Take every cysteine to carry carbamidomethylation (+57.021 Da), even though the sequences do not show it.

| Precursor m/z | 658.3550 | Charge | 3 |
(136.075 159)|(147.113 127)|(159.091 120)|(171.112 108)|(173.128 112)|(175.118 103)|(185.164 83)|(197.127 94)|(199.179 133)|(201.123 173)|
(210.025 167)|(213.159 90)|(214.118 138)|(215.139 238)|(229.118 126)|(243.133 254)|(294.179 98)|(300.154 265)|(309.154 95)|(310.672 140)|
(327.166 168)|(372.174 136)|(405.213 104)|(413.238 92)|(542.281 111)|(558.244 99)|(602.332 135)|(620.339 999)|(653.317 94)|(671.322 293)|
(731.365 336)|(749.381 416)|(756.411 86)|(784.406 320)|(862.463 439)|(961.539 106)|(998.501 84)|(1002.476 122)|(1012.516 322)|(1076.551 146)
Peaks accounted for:
y1: 147.113
b2: 171.112
internal VI-28: 185.164
internal LD-28: 201.123
internal VI: 213.159
internal EI-28: 215.139
internal LD: 229.118
internal EI: 243.133
y2: 294.179
b3: 300.154
internal PTQ-18: 309.154
y5^2: 310.672
internal PTQ: 327.166
internal EIE: 372.174
y3-17: 405.213
b4: 413.238
b5: 542.281
y5-18: 602.332
y5: 620.339
b6-18: 653.317
b6: 671.322
y6-18: 731.365
y6: 749.381
a7: 756.411
b7: 784.406
y7: 862.463
y8: 961.539
b9: 1012.516
y9: 1076.551
Putative peptide: LGEIEEILDVIEPTQFK
Estimated probability: 99%
PTMs: none
Calculated monoisotopic mass: 1972.0405 Da
Cleavages seen: 13 of 16
From protein: Serine/threonine-protein phosphatase 2A 56 kDa regulatory subunit alpha isoform (PPP2R5A, Q15172)
Measured neutral mass: 1972.043 Da

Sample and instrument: The biological source of the sample is Homo sapiens. Sample details: material: lung tissue; clinical group: adjacent non-malignant lung tissue; method: nanoLC-MS/MS, Q Exactive Plus, data-dependent, label-free. The experiment used HCD for fragmentation.